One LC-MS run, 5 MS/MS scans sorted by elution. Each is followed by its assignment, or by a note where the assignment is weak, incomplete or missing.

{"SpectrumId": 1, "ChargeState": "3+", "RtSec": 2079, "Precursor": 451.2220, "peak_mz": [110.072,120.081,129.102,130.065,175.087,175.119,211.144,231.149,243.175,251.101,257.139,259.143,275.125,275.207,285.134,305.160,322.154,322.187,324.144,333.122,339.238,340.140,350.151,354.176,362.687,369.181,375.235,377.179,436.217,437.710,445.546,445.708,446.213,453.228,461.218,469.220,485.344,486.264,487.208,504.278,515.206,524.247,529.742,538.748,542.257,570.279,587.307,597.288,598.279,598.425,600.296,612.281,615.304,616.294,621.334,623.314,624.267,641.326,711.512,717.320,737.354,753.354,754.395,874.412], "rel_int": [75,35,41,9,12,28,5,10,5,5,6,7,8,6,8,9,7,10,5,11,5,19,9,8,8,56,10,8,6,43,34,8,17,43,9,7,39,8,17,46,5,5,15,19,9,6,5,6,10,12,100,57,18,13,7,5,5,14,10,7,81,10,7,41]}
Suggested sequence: KFW[+15.9949]HHFMFR
Estimated confidence: secure, 98%
Theoretical neutral mass: 1350.6444 Da
Precursor error: -0.2 ppm
Protein: Cerberus (CER1, O95813)
Residues whose order the peaks leave open: none
Annotated peaks:
Imm-H 110.072
Imm-F 120.081
y1 175.119
int HF-CO 257.139
b2-NH3 259.143
int HH 275.125
int HF 285.134
y2-NH3 305.160
int FW[+15.9949]-CO 322.154
y2 322.187
int W[+15.9949]H 340.140
int FW[+15.9949] 350.151
y5 2+ 369.181
y6 2+ 437.710
precursor-NH3 3+ 445.546
y3 453.228
b3-NH3 461.218
int FW[+15.9949]H 487.208
y7 2+ 538.748
a4 587.307
b4-H2O 597.288
b4-NH3 598.279
y4 600.296
y8 2+ 612.281
b4 615.304
int FW[+15.9949]HH 624.267
y5 737.354
y6 874.412

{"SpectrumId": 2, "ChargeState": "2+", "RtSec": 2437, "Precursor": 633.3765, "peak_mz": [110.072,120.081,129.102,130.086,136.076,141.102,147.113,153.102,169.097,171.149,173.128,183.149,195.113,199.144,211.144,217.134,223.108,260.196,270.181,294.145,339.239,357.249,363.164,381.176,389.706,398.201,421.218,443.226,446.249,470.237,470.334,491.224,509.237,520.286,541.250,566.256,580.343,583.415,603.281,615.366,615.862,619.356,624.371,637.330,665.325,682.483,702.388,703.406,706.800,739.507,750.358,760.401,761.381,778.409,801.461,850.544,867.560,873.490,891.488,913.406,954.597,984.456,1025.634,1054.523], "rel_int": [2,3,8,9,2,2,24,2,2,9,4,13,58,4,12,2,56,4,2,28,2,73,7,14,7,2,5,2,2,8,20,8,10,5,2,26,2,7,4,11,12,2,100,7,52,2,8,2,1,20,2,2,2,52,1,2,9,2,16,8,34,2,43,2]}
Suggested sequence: [+42.0106]-TPASQGVILPIK
Estimated confidence: secure, 99%
Theoretical neutral mass: 1264.7391 Da
Precursor error: -0.5 ppm
Protein: Cerberus (CER1, O95813)
Residues whose order the peaks leave open: T1-P2
Annotated peaks:
y1-H2O 129.102
y1-NH3 130.086
int PA-CO 141.102
y1 147.113
int PA 169.097
int LP-CO 183.149
int LP 211.144
b2-H2O 223.108
y2 260.196
int GVI 270.181
b3-H2O 294.145
y3-H2O 339.239
y3 357.249
b4-H2O 381.176
y4 470.334
b5-H2O 509.237
b6-H2O 566.256
y5 583.415
precursor-H2O 2+ 624.371
b7-H2O 665.325
y6 682.483
y7 739.507
b8-H2O 778.409
y8-NH3 850.544
y8 867.560
b9-H2O 891.488
y9 954.597
y10 1025.634

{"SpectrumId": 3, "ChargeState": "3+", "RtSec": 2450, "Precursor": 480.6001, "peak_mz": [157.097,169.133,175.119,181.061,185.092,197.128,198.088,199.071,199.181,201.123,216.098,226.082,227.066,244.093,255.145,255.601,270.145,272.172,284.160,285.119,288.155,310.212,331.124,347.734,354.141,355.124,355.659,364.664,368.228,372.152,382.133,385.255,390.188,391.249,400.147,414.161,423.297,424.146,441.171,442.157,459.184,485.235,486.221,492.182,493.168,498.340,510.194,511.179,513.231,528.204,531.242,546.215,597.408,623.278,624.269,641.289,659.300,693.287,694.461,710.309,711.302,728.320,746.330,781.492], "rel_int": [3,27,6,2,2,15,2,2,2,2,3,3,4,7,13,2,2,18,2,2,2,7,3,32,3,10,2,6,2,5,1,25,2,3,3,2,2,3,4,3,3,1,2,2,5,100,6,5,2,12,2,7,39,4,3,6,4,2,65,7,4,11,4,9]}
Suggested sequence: QN[+0.9840]QSSLSPVLLPR
Estimated confidence: favoured, 70%
Next best: Q[+0.9840]NQSSLSPVLLPR, outside chance, 25%
Protein: Cerberus (CER1, O95813)
Annotated peaks, taking the likeliest candidate:
int SP-CO 157.097
int PV-CO 169.133
y1 175.119
int SP 185.092
int PV 197.128
int SL 201.123
a2 216.098
b2-H2O 226.082
b2-NH3 227.066
b2 244.093
y2-NH3 255.145
int SSL-H2O 270.145
y2 272.172
int SPV 284.160
int SSL 288.155
int PVL 310.212
int N[+0.9840]QS 331.124
y6 2+ 347.734
b3-H2O 354.141
b3-NH3 355.124
y3-NH3 368.228
b3 372.152
y3 385.255
y7 2+ 391.249
int PVLL 423.297
b4-H2O 441.171
b4-NH3 442.157
b4 459.184
y4 498.340
b5-H2O 528.204
b5 546.215
y5 597.408
b6-H2O 641.289
b6 659.300
y6 694.461
b7-H2O 728.320
b7 746.330
y7 781.492

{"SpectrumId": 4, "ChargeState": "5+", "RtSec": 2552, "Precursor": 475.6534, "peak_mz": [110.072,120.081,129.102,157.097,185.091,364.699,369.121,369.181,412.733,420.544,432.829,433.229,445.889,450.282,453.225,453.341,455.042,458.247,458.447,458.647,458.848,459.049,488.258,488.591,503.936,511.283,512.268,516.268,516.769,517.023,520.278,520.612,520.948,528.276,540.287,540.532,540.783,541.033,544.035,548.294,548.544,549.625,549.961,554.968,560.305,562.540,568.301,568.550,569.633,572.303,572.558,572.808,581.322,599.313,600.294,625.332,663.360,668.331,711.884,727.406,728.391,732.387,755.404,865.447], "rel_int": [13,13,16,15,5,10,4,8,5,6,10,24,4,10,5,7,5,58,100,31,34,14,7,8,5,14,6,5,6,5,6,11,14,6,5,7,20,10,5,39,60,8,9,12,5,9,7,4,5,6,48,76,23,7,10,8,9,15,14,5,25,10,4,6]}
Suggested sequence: SPLREEAKKFWHHFMFRK
Estimated confidence: secure, 99%
Theoretical neutral mass: 2373.2317 Da
Precursor error: -0.5 ppm
Protein: Cerberus (CER1, O95813)
Residues whose order the peaks leave open: S1-P2, L3-E6, A7-K8, F10-W11, F16-K18
Annotated peaks:
Imm-H 110.072
Imm-F 120.081
y1-H2O 129.102
a2 157.097
b2 185.091
y5 2+ 364.699
y6 2+ 433.229
y9 3+ 445.889
y3 450.282
b11 3+ 458.247
y10 3+ 488.591
b12 3+ 503.936
int LREE 528.276
b13 3+ 549.625
b13 3+ M+1 549.961
y12 3+ 554.968
y4 581.322
int PLREE 625.332
y9 2+ 668.331
y5 728.391
y10 2+ 732.387
b12 2+ 755.404
y6 865.447

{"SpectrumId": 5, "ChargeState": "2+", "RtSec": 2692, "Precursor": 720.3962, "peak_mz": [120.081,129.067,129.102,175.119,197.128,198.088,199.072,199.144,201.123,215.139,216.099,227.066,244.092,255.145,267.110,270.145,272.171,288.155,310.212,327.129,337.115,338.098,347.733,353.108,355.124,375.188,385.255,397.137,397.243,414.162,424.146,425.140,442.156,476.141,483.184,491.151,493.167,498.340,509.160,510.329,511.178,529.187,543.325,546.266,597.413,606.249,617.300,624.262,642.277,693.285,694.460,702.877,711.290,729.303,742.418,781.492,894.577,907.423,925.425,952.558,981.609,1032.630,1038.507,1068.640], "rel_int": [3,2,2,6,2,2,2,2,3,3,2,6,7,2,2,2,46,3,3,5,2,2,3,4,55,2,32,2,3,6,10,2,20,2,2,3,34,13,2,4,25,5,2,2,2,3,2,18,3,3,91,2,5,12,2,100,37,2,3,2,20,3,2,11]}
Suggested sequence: QN[+0.9840]QSSLSPVLLPR
Estimated confidence: secure, 99%
Theoretical neutral mass: 1438.7780 Da
Precursor error: -0.1 ppm
Protein: Cerberus (CER1, O95813)
Residues whose order the peaks leave open: Q1-N2
Annotated peaks:
y1 175.119
int PV 197.128
int SL 201.123
a2 216.099
b2-NH3 227.066
b2 244.092
y2-NH3 255.145
int SSL-H2O 270.145
y2 272.171
int SSL 288.155
int PVL 310.212
y6 2+ 347.733
b3-NH3 355.124
int SSLS 375.188
y3 385.255
int LSPV 397.243
b4-NH3 442.156
y4 498.340
b5-NH3 529.187
y5 597.413
b6-NH3 642.277
y6 694.460
b7-NH3 729.303
y7 781.492
y8 894.577
b9-NH3 925.425
y9 981.609
b10-NH3 1038.507
y10 1068.640

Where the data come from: Sample organism: Homo sapiens. Protease for the digest: trypsin. These are HCD spectra.